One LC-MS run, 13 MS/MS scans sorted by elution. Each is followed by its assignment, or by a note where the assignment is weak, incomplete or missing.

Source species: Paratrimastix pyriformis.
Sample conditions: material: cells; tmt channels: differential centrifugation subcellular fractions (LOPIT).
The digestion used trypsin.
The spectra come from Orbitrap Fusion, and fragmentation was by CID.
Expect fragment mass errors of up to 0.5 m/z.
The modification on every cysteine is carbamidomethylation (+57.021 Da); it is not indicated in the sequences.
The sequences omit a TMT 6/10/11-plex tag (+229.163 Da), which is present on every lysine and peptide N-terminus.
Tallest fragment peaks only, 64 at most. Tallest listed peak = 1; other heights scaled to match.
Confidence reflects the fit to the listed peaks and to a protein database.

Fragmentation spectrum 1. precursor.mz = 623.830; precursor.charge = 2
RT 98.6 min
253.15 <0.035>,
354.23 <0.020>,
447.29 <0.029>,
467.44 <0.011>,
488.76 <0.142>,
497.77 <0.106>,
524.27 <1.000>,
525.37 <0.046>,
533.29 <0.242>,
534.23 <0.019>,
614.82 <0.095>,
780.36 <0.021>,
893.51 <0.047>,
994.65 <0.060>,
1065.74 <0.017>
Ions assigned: y2 (253.15); y3 (354.23); b2-17 (447.29); parent-18^2 (614.82); b5 (780.36); b6 (893.51); b7 (994.65); b8 (1065.74)
First choice: AYTSQLTAY, 0.90

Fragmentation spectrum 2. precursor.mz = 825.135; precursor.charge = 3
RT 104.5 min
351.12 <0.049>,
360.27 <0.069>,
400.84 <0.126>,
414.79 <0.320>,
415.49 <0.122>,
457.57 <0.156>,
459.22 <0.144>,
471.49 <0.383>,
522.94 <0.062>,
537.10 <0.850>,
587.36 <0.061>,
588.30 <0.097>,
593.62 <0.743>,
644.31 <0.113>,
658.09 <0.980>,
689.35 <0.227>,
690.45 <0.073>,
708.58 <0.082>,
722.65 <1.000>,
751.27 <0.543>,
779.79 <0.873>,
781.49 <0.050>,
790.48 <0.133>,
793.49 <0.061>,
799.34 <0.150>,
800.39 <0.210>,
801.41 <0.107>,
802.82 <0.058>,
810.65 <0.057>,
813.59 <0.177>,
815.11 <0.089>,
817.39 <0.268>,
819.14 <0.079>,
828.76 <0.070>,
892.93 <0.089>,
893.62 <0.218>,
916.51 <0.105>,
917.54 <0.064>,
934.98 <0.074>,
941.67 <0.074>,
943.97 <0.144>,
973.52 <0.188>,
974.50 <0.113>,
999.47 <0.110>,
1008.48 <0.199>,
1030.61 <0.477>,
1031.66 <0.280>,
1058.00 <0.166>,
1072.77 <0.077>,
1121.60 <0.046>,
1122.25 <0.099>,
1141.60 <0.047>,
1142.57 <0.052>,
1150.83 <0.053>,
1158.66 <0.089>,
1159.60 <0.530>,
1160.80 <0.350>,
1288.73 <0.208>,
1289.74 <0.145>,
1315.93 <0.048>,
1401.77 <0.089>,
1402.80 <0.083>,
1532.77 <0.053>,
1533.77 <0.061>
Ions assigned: b8^2 (537.10); b9^2 (593.62); b10^2 (658.09); b12^2 (779.79); y12^2 (793.49); b5-17 (800.39); b5-17 isotope (801.41); b5 (817.39); y6 (916.51); y6 isotope (917.54); b7-18 (941.67); b8 (1072.77); y8-17 (1142.57); y8 (1159.60); y8 isotope (1160.80); y9 (1288.73); y9 isotope (1289.74); y10 (1401.77); y10 isotope (1402.80)
First choice: GLW[Trp->Kynurenin]ARAALLEQDKGTPER, 0.35 or something unlisted, 0.65

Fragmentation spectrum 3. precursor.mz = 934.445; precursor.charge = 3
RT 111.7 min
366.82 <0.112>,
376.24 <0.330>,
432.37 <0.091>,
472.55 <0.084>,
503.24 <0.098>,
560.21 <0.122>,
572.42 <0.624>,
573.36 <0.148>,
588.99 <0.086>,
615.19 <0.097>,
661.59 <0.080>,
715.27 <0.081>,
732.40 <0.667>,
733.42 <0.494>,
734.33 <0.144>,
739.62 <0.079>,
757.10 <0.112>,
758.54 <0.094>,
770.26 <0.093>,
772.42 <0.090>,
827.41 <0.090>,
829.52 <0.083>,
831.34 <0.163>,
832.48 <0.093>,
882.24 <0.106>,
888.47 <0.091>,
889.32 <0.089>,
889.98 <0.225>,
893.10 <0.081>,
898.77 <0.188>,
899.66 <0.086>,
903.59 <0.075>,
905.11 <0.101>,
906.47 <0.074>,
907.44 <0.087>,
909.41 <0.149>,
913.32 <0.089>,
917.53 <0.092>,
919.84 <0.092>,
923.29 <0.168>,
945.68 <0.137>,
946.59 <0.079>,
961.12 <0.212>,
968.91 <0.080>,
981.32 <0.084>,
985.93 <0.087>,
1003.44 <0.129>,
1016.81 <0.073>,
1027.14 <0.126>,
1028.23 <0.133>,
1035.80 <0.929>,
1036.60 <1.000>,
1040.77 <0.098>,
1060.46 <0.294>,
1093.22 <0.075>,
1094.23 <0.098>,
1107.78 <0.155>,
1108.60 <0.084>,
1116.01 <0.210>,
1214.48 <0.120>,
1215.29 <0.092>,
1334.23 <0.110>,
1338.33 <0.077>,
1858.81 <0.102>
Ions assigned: y4^2 (366.82); y1 (376.24); y3 (572.42); y3 isotope (573.36); y8^2 (588.99); y4 (732.40); b5-18 (739.62); b12^2 (770.26); y5 (831.34); y5 isotope (832.48); b6 (888.47); b15-18^2 (919.84); y6 (945.68); y6 isotope (946.59); b16^2 (985.93); b7 (1003.44); y7 (1016.81); b17^2 (1035.80)
First choice: IQ[Deamidated]VSVMDCTGCGSCANVCPVK, 0.95

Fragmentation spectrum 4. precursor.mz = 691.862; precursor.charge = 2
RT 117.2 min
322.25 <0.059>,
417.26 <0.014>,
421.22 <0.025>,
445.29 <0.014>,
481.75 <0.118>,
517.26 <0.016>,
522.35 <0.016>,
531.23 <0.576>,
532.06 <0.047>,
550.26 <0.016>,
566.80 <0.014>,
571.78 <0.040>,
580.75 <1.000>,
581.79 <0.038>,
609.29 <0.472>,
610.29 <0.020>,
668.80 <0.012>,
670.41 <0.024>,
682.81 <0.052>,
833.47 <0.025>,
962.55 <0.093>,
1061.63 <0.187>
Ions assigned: y3 (322.25); a2 (417.26); y4 (421.22); b2 (445.29); b4 (670.41); parent-18^2 (682.81); b5 (833.47); b6 (962.55); b7 (1061.63)
First choice: QSPQYEVVGF, 0.90

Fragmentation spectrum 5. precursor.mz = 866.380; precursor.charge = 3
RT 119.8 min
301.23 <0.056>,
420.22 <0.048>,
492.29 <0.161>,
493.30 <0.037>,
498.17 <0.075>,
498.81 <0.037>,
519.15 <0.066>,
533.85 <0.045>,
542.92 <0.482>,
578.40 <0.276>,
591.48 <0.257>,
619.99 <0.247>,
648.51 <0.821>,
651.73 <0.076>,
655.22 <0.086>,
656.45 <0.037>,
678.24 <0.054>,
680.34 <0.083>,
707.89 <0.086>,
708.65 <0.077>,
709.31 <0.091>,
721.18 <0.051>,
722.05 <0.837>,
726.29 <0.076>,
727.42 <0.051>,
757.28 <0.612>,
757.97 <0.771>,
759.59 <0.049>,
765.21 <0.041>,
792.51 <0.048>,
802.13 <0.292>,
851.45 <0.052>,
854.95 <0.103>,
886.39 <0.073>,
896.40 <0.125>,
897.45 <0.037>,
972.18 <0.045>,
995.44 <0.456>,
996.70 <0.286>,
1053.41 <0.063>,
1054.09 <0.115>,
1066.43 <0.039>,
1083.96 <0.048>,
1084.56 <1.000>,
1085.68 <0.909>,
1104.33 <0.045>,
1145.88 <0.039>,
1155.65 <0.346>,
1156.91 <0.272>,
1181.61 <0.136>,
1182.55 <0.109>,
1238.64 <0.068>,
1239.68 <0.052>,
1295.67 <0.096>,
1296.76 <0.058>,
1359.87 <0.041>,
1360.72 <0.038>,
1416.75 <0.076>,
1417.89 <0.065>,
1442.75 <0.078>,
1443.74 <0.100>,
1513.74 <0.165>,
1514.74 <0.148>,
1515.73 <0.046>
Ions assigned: b1 (301.23); y4 (492.29); y4 isotope (493.30); y9^2 (542.92); y10^2 (578.40); b8^2 (591.48); b9^2 (619.99); b10^2 (648.51); y5 (655.22); b4 (678.24); y12^2 (680.34); y13^2 or y6-17 (709.31); b11^2 (722.05); y6 (726.29); b12^2 (757.28); y14^2 (802.13); y15^2 (851.45); y7 (886.39); b6 (896.40); b6 isotope (897.45); b16^2 (972.18); b7 (995.44); y9 (1084.56); y10 (1155.65); b8 (1181.61); b8 isotope (1182.55); b9 (1238.64); b9 isotope (1239.68); b10 (1295.67); b10 isotope (1296.76); y13 (1416.75); y13 isotope (1417.89); b11 (1442.75); b12 (1513.74); b12 isotope (1514.74)
First choice: ACGCSMVWGGFAPTCAYTTDR, 0.99

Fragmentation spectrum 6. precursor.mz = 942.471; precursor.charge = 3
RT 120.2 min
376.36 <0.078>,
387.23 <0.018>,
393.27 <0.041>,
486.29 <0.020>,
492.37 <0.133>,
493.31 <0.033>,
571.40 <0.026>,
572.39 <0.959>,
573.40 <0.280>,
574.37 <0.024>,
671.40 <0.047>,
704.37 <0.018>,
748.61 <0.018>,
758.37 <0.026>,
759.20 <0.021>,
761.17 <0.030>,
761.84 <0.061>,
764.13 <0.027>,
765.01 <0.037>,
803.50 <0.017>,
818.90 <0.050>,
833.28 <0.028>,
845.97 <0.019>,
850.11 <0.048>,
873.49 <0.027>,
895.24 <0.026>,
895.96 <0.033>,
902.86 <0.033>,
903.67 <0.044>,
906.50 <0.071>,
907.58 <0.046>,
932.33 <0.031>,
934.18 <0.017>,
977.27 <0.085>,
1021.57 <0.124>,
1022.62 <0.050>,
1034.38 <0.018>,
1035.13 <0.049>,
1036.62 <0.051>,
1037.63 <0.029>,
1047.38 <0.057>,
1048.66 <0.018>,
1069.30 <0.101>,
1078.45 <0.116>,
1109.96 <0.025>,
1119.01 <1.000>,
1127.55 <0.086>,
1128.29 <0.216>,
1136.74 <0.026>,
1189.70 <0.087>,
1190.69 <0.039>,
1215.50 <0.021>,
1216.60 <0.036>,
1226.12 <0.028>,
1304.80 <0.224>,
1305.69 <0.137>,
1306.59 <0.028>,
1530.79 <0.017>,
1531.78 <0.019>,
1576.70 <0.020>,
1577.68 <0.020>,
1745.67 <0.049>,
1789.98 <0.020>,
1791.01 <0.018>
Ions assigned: y1 (376.36); b1 (393.27); b2 (492.37); b2 isotope (493.31); b3-18 (571.40); y3 (572.39); y3 isotope (573.40); y4 (671.40); y12^2 (818.90); y6 (873.49); y14^2 (902.86); b6 (906.50); b6 isotope (907.58); b15^2 (977.27); b7 (1021.57); b7 isotope (1022.62); y7 (1036.62); y7 isotope (1037.63); b17-18^2 (1069.30); b17^2 (1078.45); y18^2 (1119.01); b18^2 (1127.55); b9 (1189.70); b9 isotope (1190.69); b10 (1304.80); b10 isotope (1305.69); b12 (1530.79); b12 isotope (1531.78); b14 (1789.98); b14 isotope (1791.01)
First choice: YVPSTEDPADPQ[Deamidated]CVYDSVPVK, 0.90

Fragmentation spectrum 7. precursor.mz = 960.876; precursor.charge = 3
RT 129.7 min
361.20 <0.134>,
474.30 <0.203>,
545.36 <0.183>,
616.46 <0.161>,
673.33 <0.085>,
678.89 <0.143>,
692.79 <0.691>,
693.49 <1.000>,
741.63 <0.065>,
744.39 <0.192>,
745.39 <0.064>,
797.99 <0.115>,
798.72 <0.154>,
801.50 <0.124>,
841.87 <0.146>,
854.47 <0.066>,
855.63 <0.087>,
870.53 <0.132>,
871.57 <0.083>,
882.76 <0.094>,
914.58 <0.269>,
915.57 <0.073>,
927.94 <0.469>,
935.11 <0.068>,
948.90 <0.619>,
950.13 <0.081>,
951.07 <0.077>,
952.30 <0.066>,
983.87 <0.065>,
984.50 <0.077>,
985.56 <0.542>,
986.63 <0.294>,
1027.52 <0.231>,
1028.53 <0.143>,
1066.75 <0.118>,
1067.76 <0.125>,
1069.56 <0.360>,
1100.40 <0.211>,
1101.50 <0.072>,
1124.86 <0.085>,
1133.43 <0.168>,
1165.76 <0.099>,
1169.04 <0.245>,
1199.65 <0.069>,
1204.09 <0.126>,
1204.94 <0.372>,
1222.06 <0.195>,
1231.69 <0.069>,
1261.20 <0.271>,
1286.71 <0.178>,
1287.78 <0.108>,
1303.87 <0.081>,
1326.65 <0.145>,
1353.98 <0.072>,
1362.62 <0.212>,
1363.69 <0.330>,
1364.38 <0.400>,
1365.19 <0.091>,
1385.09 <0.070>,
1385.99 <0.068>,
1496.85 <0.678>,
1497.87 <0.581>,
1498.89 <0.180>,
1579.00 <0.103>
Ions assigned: b1 (361.20); b2 (474.30); b3 (545.36); b4 (616.46); b9^2 (692.79); b10^2 (741.63); b5 (744.39); b5 isotope (745.39); b11^2 (797.99); b6 (801.50); b12^2 (841.87); b7 (914.58); b7 isotope (915.57); y14^2 (927.94); b14^2 (948.90); y15^2 (984.50); y8 (985.56); y8 isotope (986.63); b8 (1027.52); b8 isotope (1028.53); y17^2 (1069.56); y9 (1100.40); y9 isotope (1101.50); y18^2 (1133.43); y19^2 (1169.04); y10 (1199.65); y20^2 (1204.09); b19^2 (1222.06); y21^2 (1261.20); y11 (1286.71); y11 isotope (1287.78); b21^2 (1353.98); b9 (1385.09); b9 isotope (1385.99); y13 (1496.85); y13 isotope (1497.87)
First choice: MLAAQGLIKPISVN[Deamidated]SSQMIYTR, 0.90 or MLAAQGLIKPISVNSSQ[Deamidated]MIYTR, 0.05

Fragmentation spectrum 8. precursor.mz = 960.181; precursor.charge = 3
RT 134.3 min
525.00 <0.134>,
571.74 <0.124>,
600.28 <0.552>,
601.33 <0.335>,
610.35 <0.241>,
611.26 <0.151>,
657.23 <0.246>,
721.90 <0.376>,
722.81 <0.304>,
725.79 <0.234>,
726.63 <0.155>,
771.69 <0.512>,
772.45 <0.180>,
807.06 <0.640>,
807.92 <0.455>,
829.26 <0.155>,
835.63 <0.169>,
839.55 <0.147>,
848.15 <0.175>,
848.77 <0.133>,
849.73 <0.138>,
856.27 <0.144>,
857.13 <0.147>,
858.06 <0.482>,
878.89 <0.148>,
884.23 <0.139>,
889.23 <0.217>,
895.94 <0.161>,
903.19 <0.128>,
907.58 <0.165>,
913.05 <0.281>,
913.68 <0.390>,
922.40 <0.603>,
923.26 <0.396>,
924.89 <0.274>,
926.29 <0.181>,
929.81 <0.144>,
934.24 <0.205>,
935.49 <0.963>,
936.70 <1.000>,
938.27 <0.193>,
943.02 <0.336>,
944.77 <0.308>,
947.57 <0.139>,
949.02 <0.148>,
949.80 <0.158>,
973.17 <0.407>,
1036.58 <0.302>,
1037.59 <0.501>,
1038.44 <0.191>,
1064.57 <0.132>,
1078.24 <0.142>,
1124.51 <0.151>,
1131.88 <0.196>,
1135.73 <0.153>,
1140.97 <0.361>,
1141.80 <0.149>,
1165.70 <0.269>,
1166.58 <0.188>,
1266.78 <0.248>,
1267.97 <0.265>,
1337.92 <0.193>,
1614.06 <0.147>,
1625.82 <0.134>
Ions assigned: b3 (600.28); y3 (610.35); b11^2 (721.90); b12^2 (771.69); b13^2 (807.06); b15-18^2 (913.05); b15^2 (922.40); y6 (935.49); y7 (1036.58); y8 (1165.70); y8 isotope (1166.58); y9 (1266.78); y10 (1337.92)
First choice: RVDPSQ[Deamidated]IGMVEVATETPIDFSK, 0.90

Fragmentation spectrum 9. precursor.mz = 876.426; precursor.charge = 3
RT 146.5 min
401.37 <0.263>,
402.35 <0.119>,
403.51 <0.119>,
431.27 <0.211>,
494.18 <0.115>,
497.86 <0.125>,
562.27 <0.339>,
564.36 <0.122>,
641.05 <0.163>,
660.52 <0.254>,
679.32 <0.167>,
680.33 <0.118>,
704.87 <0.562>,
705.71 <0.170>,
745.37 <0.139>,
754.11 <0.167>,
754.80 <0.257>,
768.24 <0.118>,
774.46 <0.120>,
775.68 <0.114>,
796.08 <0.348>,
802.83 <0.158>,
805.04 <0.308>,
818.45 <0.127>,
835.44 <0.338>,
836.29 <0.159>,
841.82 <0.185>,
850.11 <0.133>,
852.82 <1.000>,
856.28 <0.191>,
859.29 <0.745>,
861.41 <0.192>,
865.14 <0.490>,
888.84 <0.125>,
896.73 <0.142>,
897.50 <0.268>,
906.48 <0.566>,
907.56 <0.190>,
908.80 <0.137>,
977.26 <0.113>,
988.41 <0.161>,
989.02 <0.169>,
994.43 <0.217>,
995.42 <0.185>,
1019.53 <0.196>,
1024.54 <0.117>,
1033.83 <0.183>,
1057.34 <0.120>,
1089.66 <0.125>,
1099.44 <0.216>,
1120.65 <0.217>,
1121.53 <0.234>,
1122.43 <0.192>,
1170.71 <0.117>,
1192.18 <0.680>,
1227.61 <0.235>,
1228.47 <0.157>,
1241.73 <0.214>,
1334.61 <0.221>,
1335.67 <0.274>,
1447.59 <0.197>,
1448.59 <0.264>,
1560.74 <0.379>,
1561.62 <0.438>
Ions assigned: y4 (431.27); y5 (562.27); b11^2 (704.87); b13-18^2 (796.08); b13^2 (805.04); y7 (835.44); y7 isotope (836.29); b14^2 (861.41); y17-18^2 (865.14); y8 (906.48); y8 isotope (907.56); b16^2 (977.26); y19^2 (989.02); b6 (994.43); y9 (1019.53); b17-18^2 (1024.54); b17^2 (1033.83); y10 (1120.65)
First choice: CFNDDIQGTGAVTLACLMNAAR, 0.90

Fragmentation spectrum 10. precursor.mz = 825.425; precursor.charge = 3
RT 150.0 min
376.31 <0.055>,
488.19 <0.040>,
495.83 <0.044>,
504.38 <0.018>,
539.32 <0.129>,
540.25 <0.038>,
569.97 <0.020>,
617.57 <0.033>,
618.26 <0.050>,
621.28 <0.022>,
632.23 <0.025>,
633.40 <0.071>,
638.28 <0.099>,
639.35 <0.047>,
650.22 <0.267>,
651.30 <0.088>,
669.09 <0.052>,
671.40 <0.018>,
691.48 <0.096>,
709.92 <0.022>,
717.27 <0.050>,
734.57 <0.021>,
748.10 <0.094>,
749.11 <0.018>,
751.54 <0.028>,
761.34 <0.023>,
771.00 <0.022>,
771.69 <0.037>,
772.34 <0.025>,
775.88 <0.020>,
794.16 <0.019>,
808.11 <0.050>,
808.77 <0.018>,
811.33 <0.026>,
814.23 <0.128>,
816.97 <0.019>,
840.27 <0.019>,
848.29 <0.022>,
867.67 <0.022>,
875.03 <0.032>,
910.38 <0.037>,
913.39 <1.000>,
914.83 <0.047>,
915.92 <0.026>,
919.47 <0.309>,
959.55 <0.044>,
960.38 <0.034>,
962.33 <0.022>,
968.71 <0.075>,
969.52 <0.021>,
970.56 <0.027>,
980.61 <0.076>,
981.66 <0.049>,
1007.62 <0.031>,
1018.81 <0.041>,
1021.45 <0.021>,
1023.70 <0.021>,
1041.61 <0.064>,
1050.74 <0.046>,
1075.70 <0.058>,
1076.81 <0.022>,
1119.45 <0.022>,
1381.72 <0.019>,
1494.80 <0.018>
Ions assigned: y1 (376.31); y2 (539.32); y2 isotope (540.25); y3 (638.28); y3 isotope (639.35); b11^2 (691.48); b12^2 (748.10); y4 (751.54); y12^2 (814.23); b6 (848.29); b7 (919.47); b16-18^2 (959.55); y6 (980.61); y6 isotope (981.66); y7-18 (1075.70); y7-18 isotope (1076.81); b9 (1119.45)
First choice: ADAMTEAAEDFLNN[Deamidated]IVYK, 0.50 or ADAMTEAAEDFLN[Deamidated]NIVYK, 0.45

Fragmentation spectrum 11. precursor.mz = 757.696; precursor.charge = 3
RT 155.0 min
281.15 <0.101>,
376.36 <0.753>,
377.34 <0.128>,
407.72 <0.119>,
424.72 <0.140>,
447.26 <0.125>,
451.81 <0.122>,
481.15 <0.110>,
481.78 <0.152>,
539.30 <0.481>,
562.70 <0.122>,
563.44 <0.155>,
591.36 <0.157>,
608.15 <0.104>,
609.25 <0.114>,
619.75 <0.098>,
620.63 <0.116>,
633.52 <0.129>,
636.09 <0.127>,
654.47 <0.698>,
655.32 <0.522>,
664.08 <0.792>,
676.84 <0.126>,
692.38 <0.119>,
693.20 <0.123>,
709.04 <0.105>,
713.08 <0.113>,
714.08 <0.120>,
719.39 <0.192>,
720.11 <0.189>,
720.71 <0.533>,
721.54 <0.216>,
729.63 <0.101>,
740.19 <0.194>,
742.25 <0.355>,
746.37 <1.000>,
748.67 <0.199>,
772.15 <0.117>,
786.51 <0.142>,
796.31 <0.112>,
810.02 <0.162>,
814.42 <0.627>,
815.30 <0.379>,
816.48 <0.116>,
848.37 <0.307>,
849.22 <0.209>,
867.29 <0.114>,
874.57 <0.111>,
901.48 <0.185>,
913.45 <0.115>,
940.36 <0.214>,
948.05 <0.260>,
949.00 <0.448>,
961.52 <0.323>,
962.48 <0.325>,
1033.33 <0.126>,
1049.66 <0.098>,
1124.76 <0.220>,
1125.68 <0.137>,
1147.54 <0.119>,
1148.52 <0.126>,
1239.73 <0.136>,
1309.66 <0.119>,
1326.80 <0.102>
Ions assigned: y1 (376.36); y1 isotope (377.34); y4^2 (407.72); y2 (539.30); b7^2 (562.70); b3 (591.36); b8^2 (620.63); y3 (654.47); b9^2 (664.08); b4 (719.39); b10^2 (729.63); y4-18 (796.31); y4 (814.42); y4 isotope (815.30); b5 (848.37); b5 isotope (849.22); b12^2 (867.29); b6 (961.52); b7 (1124.76); b7 isotope (1125.68); y7 (1147.54); b8 (1239.73); b9 (1326.80)
First choice: DFVQQ[Deamidated]LYDSMCDYK, 0.70 or DFVQ[Deamidated]QLYDSMCDYK, 0.25

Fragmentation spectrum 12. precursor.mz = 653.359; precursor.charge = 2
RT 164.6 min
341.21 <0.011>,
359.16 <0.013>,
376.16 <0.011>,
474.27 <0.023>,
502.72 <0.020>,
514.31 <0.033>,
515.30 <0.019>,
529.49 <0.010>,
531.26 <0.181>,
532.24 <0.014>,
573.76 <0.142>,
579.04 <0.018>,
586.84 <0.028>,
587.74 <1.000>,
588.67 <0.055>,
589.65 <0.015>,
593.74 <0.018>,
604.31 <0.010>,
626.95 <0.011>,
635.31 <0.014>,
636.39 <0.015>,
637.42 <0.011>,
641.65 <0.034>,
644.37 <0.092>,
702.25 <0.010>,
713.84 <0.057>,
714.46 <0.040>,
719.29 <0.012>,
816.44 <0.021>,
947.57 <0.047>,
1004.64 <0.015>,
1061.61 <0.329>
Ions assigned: b2 (474.27); b3 (587.74); b3 isotope (588.67); parent-18^2 (644.37); b5 (816.44); b6 (947.57); b8 (1061.61)
First choice: MLIDNMGGIL, 0.99

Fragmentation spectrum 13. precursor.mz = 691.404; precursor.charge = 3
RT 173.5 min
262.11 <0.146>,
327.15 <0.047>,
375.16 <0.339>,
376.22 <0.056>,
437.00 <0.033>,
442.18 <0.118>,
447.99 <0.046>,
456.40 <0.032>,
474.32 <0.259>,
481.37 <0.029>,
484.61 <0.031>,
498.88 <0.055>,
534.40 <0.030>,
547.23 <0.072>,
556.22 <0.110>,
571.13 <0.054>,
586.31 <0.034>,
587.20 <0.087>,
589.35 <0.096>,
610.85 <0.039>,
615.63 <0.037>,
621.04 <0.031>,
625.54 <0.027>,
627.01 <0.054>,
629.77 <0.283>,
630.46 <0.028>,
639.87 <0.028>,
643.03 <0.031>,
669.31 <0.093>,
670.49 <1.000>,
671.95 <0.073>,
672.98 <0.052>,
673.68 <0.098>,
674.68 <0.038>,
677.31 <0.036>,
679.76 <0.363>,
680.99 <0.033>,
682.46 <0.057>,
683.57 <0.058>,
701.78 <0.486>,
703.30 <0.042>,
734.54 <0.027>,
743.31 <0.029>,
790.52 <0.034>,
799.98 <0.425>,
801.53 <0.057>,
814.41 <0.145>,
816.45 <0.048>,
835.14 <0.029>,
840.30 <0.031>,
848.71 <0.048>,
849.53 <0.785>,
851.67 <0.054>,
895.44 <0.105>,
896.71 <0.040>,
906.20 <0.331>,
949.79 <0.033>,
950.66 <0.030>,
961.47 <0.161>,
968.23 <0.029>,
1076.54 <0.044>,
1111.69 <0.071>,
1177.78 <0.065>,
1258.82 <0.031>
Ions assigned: y2 (262.11); y3 (375.16); y3 isotope (376.22); y4 (474.32); y8^2 (481.37); b8^2 (498.88); b9^2 (556.22); y5 (587.20); y10^2 (589.35); b10^2 (629.77); b4 (670.49); y13^2 (701.78); b13^2 (799.98); y7 (814.41); b14^2 (849.53); b7 (895.44); b15^2 (906.20); y8 (961.47); y9 (1076.54); b9 (1111.69); y10 (1177.78); b10 (1258.82)
First choice: IQ[Deamidated]VVPGATDFINIVLSR, 0.95